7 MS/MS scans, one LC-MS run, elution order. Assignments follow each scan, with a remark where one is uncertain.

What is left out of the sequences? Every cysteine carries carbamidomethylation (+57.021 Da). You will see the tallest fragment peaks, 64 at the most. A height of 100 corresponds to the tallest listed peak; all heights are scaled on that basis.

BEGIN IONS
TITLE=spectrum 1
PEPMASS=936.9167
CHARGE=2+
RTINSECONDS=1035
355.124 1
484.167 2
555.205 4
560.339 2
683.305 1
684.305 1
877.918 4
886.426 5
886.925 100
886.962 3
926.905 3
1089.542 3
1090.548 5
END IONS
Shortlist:
  HS[Phospho]CSTKTQSSLDADKK, probability 0.15
  HSCS[Phospho]TKTQSSLDADKK, probability 0.15
  HSCSTKTQS[Phospho]SLDADKK, probability 0.10
  HSCSTKTQSS[Phospho]LDADKK, probability 0.10
  anything else, probability 0.50
The doubt is over which residue is modified.
Neutral mass: 1871.819 Da
Fragment matches (first sequence):
b5-H3PO4 555.205
b6-H3PO4 683.305

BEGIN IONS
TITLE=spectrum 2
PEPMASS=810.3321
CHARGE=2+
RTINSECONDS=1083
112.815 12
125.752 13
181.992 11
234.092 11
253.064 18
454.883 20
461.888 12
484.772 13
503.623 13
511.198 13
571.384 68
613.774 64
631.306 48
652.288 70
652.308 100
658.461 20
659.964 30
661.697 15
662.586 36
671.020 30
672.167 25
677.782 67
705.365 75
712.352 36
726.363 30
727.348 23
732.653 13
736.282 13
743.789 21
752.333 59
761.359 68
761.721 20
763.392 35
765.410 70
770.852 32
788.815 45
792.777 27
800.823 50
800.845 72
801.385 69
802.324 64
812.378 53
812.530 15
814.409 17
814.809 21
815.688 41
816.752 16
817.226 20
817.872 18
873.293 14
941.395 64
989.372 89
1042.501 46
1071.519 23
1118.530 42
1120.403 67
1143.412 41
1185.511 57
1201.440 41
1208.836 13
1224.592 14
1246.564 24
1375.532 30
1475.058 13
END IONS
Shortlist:
  CKEGRDY[Phospho]NAPDSK, probability 0.55
  anything else, probability 0.45
Neutral mass: 1618.650 Da
Fragment matches:
b7 989.372
b5 631.306

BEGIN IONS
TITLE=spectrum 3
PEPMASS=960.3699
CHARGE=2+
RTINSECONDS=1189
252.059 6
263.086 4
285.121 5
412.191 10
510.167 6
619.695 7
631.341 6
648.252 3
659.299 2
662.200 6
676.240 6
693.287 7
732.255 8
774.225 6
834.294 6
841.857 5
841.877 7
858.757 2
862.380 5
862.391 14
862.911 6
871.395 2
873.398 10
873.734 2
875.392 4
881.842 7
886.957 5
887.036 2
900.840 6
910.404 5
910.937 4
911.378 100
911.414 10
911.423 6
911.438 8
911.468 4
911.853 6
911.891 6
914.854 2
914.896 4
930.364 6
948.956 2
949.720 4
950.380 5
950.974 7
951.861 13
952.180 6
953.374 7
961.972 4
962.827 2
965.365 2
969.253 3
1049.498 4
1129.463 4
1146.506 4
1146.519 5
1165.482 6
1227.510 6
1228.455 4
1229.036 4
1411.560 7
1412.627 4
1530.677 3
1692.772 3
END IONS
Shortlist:
  AS[Phospho]RDPS[Phospho]PIQDGNEDMK, probability 0.60
  anything else, probability 0.40
Neutral mass: 1918.725 Da
Fragment matches:
precursor-H3PO4++ 911.378
precursor-NH3++ 951.861
b4-H3PO4 412.191
y6 693.287
b6 774.225
b4 510.167
b6-H3PO4 676.240
b10-H3PO4 1129.463
y10 1146.506
y11-H2O++ 648.252

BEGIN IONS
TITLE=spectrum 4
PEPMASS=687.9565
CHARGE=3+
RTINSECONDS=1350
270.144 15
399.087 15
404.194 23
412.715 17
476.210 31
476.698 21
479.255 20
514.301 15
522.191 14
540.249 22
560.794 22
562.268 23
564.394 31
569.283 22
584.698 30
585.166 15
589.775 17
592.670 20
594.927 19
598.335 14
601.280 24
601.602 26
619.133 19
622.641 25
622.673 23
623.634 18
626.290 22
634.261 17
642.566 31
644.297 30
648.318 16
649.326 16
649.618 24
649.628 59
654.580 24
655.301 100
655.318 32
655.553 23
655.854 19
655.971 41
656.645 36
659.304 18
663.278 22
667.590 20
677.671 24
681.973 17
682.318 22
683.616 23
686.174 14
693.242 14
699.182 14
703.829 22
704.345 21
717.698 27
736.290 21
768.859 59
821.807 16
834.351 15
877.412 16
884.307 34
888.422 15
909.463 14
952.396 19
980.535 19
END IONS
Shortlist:
  S[Phospho]GSSQELDVKPSAS[Phospho]PQER, probability 0.20
  SGSS[Phospho]QELDVKPSAS[Phospho]PQER, probability 0.15
  SGS[Phospho]SQELDVKPSAS[Phospho]PQER, probability 0.10
  anything else, probability 0.55
The doubt is over which residue is modified.
Neutral mass: 2060.848 Da
Fragment matches (first sequence):
precursor-H3PO4+++ 655.301
b8 884.307
y9++ 540.249
y12++ 703.829
y10++ 589.775
b4 399.087

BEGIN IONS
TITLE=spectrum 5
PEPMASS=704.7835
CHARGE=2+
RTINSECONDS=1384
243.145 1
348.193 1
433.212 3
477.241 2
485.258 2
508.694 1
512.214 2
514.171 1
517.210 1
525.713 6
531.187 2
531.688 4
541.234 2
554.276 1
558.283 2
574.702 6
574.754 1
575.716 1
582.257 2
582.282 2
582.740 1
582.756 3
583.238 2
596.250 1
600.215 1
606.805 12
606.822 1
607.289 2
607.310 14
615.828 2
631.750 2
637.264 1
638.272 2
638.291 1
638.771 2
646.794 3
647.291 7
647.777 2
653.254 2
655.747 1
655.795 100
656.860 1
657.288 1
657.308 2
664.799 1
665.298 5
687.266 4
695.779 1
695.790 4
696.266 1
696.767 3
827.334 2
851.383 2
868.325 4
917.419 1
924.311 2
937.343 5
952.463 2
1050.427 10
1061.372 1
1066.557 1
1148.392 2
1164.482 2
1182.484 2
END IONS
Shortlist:
  FLSHS[Phospho]TDS[Phospho]LNK, probability 0.85
  FLSHST[Phospho]DS[Phospho]LNK, probability 0.10
The doubt is over which residue is modified.
Protein: A-kinase anchor protein 13 (AKAP13, Q12802)
Location: 1925-1935
Protein's organism: Homo sapiens
Neutral mass: 1407.552 Da
Fragment matches (first sequence):
precursor-H3PO4++ 655.795
b9-H3PO4 1050.427
b9-H3PO4++ 525.713
b9++ 574.702
b8-H3PO4 937.343
b7 868.325
y7 924.311
y5-H3PO4 558.283
b9 1148.392
y8++ 531.187
y10-H3PO4++ 582.257
y4 541.234
b4 485.258
b10-H3PO4 1164.482
b3 348.193
b10-H3PO4++ 582.740
precursor-NH3++ 696.266
b5-H3PO4 554.276
b2-H2O 243.145
precursor-H2O++ 695.779
y8 1061.372

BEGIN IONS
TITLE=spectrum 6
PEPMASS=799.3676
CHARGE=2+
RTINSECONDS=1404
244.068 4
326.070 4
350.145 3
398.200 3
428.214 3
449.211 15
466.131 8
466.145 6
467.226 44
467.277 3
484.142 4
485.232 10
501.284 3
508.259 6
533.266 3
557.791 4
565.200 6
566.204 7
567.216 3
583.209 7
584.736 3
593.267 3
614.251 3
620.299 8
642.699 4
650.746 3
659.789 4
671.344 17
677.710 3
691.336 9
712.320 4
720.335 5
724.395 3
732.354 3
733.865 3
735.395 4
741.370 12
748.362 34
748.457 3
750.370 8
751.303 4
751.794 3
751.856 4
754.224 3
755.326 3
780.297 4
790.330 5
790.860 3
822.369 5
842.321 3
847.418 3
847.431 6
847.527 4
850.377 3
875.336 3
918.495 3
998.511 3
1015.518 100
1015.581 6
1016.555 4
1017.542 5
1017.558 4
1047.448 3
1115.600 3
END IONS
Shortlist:
  ASS[Phospho]ASVPAVGASAEGTR, probability 0.75
  ASSAS[Phospho]VPAVGASAEGTR, probability 0.20
The doubt is over which residue is modified.
Protein: Pantothenate kinase 2, mitochondrial (PANK2, Q9BZ23)
Location: 167-183
Protein's organism: Homo sapiens
Neutral mass: 1596.721 Da
Fragment matches (first sequence):
y11 1015.518
y8 748.362
y15-H3PO4++ 671.344
b6-H3PO4 485.232
y7 691.336
y6 620.299
b5-H2O 466.131
precursor-H3PO4++ 750.370
b6 583.209
b6-H2O 565.200
y11++ 508.259
y9 847.431
y15++ 720.335
a9 822.369
y12++ 557.791
b3 326.070
b8 751.303
b5 484.142
precursor-NH3++ 790.860
b9 850.377
b12-H2O 1047.448
y5 533.266
y16-NH3++ 755.326

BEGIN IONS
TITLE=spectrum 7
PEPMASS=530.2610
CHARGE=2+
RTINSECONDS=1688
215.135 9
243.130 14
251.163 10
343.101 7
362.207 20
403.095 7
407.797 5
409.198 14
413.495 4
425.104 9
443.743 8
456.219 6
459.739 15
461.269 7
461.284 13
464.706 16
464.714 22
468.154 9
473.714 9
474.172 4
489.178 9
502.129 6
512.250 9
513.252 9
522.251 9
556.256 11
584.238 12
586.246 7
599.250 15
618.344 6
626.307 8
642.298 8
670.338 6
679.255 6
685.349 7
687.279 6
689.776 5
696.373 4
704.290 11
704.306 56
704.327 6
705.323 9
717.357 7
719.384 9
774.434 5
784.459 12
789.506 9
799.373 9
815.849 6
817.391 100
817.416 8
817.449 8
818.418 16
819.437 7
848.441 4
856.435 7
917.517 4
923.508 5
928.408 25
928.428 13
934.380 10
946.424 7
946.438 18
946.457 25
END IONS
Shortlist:
  LEIY[Phospho]VQSK, probability 0.99
Protein: Isoform 3 of Ligand-dependent corepressor (LCOR, Q96JN0-3)
Location: 946-953
Protein's organism: Homo sapiens
Neutral mass: 1058.507 Da
Fragment matches:
y6 817.391
y5 704.306
y7-H2O 928.408
y7-H2O++ 464.714
y3 362.207
b4 599.250
y6++ 409.198
b2 243.130
y7++ 473.714
y6-H2O 799.373
a2 215.135
y7 946.424
y4 461.269
y5-NH3 687.279

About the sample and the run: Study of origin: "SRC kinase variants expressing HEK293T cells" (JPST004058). Sampled organism(s): Homo sapiens. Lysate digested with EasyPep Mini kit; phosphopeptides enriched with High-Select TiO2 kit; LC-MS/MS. Conditions of this sample: strain: HEK293T; material: cell lysate; extract: TiO2 phosphopeptide enrichment. Digestion protease: trypsin.